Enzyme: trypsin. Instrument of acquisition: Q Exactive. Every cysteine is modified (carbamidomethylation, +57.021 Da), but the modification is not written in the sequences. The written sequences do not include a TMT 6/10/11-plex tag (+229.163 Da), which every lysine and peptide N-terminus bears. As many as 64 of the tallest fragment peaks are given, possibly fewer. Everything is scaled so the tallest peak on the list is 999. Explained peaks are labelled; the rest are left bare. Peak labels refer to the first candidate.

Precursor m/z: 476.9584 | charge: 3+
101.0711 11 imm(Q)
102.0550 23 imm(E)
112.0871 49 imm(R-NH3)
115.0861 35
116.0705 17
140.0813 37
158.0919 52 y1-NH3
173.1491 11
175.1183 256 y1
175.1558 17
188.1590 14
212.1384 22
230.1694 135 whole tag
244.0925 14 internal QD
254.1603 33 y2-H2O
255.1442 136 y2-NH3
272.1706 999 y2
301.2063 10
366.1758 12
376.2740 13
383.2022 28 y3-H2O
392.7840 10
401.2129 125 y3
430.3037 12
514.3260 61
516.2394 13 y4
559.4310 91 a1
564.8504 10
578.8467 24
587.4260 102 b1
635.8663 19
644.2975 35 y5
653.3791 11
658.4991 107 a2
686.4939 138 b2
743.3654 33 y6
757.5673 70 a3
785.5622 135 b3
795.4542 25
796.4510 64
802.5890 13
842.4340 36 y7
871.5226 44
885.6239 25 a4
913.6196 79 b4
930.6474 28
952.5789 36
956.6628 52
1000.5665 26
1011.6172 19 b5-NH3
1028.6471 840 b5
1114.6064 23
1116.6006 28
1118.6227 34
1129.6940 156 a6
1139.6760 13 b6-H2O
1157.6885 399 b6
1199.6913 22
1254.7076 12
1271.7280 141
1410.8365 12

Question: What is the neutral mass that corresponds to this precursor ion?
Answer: 1427.853 Da; that is (m/z − 1.00728) times 3.

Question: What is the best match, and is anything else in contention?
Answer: KVVQDEPR [0.99]

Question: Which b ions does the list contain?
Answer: b1, b2, b3, b4, b5 and b6.